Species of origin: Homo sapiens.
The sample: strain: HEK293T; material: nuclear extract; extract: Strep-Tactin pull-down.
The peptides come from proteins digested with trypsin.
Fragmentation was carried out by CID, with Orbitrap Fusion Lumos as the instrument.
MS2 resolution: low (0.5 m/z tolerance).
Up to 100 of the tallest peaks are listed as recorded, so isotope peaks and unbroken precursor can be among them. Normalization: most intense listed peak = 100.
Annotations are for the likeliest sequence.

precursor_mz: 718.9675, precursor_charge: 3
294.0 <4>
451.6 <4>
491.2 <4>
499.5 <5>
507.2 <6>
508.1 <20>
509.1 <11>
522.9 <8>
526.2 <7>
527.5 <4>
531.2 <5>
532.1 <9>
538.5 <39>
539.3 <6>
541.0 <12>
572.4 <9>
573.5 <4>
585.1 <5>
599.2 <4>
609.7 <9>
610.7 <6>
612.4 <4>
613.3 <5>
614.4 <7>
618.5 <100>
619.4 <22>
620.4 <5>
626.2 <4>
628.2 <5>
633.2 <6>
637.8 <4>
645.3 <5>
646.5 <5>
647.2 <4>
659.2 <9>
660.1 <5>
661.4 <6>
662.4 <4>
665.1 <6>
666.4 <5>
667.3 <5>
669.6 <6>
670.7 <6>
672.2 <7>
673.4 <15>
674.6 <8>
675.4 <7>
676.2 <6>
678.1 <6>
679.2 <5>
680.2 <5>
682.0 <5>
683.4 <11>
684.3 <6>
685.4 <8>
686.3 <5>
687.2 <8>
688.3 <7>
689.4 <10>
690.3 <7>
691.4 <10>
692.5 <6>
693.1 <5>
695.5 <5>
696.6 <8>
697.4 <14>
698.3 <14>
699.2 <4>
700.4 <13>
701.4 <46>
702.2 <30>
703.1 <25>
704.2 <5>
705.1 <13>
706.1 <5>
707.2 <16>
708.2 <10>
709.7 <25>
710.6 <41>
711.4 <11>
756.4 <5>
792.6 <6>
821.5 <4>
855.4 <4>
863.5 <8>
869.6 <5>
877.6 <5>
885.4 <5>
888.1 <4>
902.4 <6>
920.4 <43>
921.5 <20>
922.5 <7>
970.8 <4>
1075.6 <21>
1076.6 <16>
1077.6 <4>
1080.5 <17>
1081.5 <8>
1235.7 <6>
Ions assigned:
572.4: y4
700.4: y5 +Q
863.5: y6 +Y
1075.6: y8 +PD
538.5: y8^2
1235.7: y9 +C(cam)
618.5: y9^2
633.2: b5
821.5: b7 +ST
920.4: b8 +V
1080.5: b9 +C(cam)
541.0: b9^2
683.4: y5-NH3
532.1: b9-H2O^2 or b9-NH3^2
573.5: y4 isotope
684.3: y5-NH3 isotope
921.5: b8 isotope
1076.6: y8 isotope
1081.5: b9 isotope
ID: SKC(triox)HESTVC(cam)PDYQSYFR
Assignment confidence: fair
Observed mass: 2153.881 Da